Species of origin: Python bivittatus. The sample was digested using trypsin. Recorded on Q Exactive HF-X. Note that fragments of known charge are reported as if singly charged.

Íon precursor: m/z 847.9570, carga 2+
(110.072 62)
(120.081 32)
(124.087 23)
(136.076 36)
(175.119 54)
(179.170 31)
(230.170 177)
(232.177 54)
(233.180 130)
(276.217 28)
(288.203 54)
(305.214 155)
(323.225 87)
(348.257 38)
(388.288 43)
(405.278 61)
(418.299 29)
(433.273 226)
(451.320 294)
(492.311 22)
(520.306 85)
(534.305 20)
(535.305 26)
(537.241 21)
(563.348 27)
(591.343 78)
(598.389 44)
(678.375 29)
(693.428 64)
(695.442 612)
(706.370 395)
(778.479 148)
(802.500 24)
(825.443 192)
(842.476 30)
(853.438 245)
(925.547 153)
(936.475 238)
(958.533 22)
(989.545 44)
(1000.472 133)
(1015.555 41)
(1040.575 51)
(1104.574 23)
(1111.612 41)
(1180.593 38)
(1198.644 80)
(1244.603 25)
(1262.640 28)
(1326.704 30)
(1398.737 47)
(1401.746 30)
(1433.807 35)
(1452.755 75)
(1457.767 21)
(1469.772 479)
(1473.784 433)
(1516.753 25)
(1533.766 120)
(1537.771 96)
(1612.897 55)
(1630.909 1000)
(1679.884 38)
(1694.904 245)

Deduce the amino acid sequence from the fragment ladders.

From precursor m/z 847.9570 and charge 2+, the neutral mass comes to 1693.899 Da.

Beginning at water plus a proton (19.018), read the y ions from the C-terminus:
y1 451.320: +432.302 = K(+304.21)
y2 598.389: +147.069 = F
y3 695.442: +97.053 = P
y4 842.476: +147.034 = M(+15.99)
y5 989.545: +147.069 = F
y6 1104.574: +115.029 = D
y8 1262.640: +158.066 = possibly A + S, or G + T (order not shown)
Between the last y ion and the whole peptide (MH+): 432.27 = Q with the terminal +304.21

b series from the N-terminal end, starting value H+ (1.007):
b1 433.273: +432.266 = Q with the terminal +304.21
b2 520.306: +87.033 = S
b3 591.343: +71.037 = A
b4 706.370: +115.027 = D
b5 853.438: +147.068 = F
b6 1000.472: +147.034 = M(+15.99)
b8 1244.603: +244.131 = possibly F + P, or L/I + M (order not shown)
From the last b ion up to MH+ less water: 432.29 = K(+304.21)

The spectrum is assigned to (+304.21)-QSADFM(+15.99)PFK(+304.21), calculated mass 1693.899 Da.

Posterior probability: 99%
Annotation: 695.442 [y3], 706.370 [b4], 451.320 [y1], 853.438 [b5], 1694.904 [parent], 936.475 [b6-CH4SO], 433.273 [b1], 825.443 [y4-NH3], 305.214 [whole tag], 925.547 [y5-CH4SO], 778.479 [y4-CH4SO], 1000.472 [b6], 520.306 [b2], 1198.644 [y8-CH4SO], 591.343 [b3], 405.278 [a1], 1040.575 [y6-CH4SO], 989.545 [y5], 598.389 [y2], 1111.612 [y7-CH4SO], 1180.593 [b8-CH4SO], 120.081 [imm F], 842.476 [y4], 678.375 [a4], 1262.640 [y8], 563.348 [a3], 1244.603 [b8], 1104.574 [y6], 492.311 [a2]